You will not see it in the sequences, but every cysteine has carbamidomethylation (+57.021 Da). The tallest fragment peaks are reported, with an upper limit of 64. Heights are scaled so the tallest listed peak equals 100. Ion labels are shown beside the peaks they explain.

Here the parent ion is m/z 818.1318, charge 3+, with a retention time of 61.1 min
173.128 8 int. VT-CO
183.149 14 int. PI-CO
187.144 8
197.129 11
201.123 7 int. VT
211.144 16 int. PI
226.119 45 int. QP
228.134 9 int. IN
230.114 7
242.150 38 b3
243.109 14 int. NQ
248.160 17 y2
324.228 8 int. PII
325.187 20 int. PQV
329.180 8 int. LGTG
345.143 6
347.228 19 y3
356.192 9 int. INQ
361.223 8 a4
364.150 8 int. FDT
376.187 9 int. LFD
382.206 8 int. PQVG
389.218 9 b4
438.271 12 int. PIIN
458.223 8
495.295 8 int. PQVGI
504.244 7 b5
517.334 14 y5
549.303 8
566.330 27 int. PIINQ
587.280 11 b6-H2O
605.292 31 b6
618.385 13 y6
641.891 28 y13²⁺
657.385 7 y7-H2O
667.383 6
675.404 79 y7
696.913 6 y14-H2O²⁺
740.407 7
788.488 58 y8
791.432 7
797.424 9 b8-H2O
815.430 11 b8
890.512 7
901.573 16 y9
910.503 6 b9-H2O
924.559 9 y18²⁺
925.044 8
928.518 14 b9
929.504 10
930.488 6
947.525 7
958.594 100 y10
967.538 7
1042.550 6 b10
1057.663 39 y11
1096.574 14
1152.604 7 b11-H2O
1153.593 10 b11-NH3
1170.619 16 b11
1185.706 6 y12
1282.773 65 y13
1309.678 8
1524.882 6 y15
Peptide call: GALFDTPIINQPQVGILGTGIVTK
Estimated probability: 0.99
Could also be: nothing close
Mass error: -0.1 ppm
Matched intensity: 87%
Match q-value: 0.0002
Protein match: Dihydrolipoamide acetyltransferase component of pyruvate dehydrogenase complex (sucB, Q0RFF3)
Location: 420-443
Species: Frankia alni
Observed mass: 2451.374 Da
Order not shown by the fragments: G1-L3, P7-I8, G20-I21, T23-K24

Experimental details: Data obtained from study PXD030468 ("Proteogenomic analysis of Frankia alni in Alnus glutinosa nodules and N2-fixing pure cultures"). The biological material was derived from Frankia alni. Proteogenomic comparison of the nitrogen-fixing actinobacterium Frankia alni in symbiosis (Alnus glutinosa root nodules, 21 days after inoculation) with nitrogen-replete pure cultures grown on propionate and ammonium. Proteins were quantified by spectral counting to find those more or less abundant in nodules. Sample conditions: strain: ACN14a. Enzymatic digestion was performed using trypsin. Instrument of acquisition: Q Exactive HF.